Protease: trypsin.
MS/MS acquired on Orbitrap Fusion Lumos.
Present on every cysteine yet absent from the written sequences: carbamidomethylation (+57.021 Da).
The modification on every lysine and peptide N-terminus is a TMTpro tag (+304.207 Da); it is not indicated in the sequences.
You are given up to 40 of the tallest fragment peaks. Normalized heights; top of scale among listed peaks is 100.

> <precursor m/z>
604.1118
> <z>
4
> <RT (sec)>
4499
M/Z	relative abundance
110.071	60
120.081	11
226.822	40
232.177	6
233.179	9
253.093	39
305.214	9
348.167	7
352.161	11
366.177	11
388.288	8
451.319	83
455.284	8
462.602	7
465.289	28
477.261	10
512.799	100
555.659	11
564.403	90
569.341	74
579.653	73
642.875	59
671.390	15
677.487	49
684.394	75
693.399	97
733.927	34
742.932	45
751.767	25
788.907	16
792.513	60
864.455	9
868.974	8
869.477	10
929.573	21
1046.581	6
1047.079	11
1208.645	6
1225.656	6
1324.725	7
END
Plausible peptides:
1. GDKDIFTVHDILK (almost certain)
Molecular formula: C92[13C]21H184N20[15N]6O30
Monoisotopic mass: 2412.4198 Da
Intensity explained: 85%
Neutral mass: 2412.418 Da
Order taken from the database: G1-D2
Ion assignments:
| m/z | ion |
|---|---|
| 451.319 | y1 |
| 564.403 | y2 |
| 677.487 | y3 |
| 792.513 | y4 |
| 929.573 | y5 |
| 465.289 | y5²⁺ |
| 477.261 | b2 |
| 455.284 | b3²⁺ |
| 512.799 | b4²⁺ |
| 569.341 | b5²⁺ |
| 642.875 | b6²⁺ |
| 693.399 | b7²⁺ |
| 742.932 | b8²⁺ |
| 868.974 | b10²⁺ |
| 579.653 | b10³⁺ |
| 684.394 | b7-H2O²⁺ |
| 733.927 | b8-H2O²⁺ |
| 253.093 | internal-HD |
| 352.161 | internal-VHD |
| 366.177 | internal-HDI |
| 110.071 | Imm-H |
| 120.081 | Imm-F |
| 305.214 | cleaved tag |
| 869.477 | b10²⁺ iso1 |